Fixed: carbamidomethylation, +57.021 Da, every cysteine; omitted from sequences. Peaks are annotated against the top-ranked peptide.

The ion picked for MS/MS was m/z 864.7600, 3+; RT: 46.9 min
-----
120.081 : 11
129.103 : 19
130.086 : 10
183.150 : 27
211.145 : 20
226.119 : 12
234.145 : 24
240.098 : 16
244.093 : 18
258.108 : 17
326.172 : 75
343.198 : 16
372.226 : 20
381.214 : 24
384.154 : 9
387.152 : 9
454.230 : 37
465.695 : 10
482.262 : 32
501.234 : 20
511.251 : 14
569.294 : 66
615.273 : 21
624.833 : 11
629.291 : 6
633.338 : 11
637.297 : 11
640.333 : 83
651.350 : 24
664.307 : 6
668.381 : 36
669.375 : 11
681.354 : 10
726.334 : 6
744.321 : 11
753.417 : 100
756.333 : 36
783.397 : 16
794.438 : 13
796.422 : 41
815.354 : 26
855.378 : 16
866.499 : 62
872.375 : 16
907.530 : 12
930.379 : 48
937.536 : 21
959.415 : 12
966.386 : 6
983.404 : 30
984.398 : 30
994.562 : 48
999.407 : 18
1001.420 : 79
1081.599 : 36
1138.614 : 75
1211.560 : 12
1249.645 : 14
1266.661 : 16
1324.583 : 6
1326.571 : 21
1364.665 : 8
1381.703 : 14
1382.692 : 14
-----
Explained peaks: 234.15 -> y_2; 381.21 -> y_3; 482.26 -> y_4; 569.29 -> y_5; 640.33 -> y_6; 753.42 -> y_7; 866.50 -> y_8; 937.54 -> y_9; 994.56 -> y_10; 1081.60 -> y_11; 1138.61 -> y_12; 1266.66 -> y_13; 1381.70 -> y_14; 796.42 -> y_16++; 258.11 -> b_2; 387.15 -> b_3; 629.29 -> b_5; 815.35 -> b_7; 930.38 -> b_8; 465.70 -> b_8++; 1001.42 -> b_9; 1211.56 -> b_11; 1326.57 -> b_12; 756.33 -> b_14++; 129.10 -> y_1-H2O; 130.09 -> y_1-NH3; 1249.65 -> y_13-NH3; 624.83 -> y_13-H2O++; 1364.67 -> y_14-NH3; 240.10 -> b_2-H2O; 983.40 -> b_9-H2O; 984.40 -> b_9-NH3; 183.15 -> internal-PL-CO; 211.15 -> internal-PL; 244.09 -> internal-EN; 326.17 -> internal-PLD; 454.23 -> internal-PLDQ; 511.25 -> internal-PLDQG; 120.08 -> imm F
Top hit: [+42.0106]-SQENKGEDAPLDQGSGAILASTFSK
How sure: 0.99
Modified residues: acetylation on the N-terminus
Theoretical neutral mass: 2591.2351 Da
Mass error: +8.9 ppm
Bonds covered: 19 of 24
Stretches of unproven order: S1-Q2, N4-K5, G6-E7, P10-L11, S24-K25

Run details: Sample from Homo sapiens. Digestion of the proteins employed trypsin. Fragmented using HCD.